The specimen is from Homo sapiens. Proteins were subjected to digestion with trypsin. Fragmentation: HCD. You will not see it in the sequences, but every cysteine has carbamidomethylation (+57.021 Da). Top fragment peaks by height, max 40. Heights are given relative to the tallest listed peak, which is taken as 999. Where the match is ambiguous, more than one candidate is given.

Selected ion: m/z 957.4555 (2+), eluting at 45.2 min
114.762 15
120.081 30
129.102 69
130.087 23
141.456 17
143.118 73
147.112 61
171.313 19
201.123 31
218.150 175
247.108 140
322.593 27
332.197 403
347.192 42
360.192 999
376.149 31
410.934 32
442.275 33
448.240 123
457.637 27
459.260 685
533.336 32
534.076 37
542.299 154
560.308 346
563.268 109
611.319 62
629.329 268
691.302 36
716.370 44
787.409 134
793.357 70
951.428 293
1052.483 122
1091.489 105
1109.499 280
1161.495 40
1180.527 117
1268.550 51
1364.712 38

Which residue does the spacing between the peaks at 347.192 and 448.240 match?
It works out to 101.048, which fits threonine (T) (residue mass 101.048).

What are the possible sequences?
[+42.0106]-FGIVTSSAGTGTTEDTEAK, very strong

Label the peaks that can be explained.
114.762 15 unassigned
120.081 30 immonium F
129.102 69 y1-H2O
130.087 23 y1-NH3
141.456 17 unassigned
143.118 73 unassigned
147.112 61 y1
171.313 19 unassigned
201.123 31 y2-NH3
218.150 175 y2
247.108 140 b2
322.593 27 unassigned
332.197 403 a3
347.192 42 y3
360.192 999 b3
376.149 31 unassigned
410.934 32 unassigned
442.275 33 unassigned
448.240 123 y4
457.637 27 unassigned
459.260 685 b4
533.336 32 unassigned
534.076 37 unassigned
542.299 154 b5-H2O
560.308 346 b5
563.268 109 y5
611.319 62 unassigned
629.329 268 b6-H2O
691.302 36 unassigned
716.370 44 unassigned
787.409 134 unassigned
793.357 70 y7
951.428 293 y9
1052.483 122 y10
1091.489 105 y11-H2O
1109.499 280 y11
1161.495 40 unassigned
1180.527 117 y12
1268.550 51 unassigned
1364.712 38 unassigned

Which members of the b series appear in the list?
b2, b3, b4 and b5.

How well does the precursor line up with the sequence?
Referenced to the computed m/z of 957.4524, the error is +3.3 ppm.

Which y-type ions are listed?
y1, y2, y3, y4, y5, y7, y9, y10, y11 and y12.

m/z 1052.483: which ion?
What appears at m/z 1052.483 is y10, namely the last 10 residues (TGTTEDTEAK), charge 1+.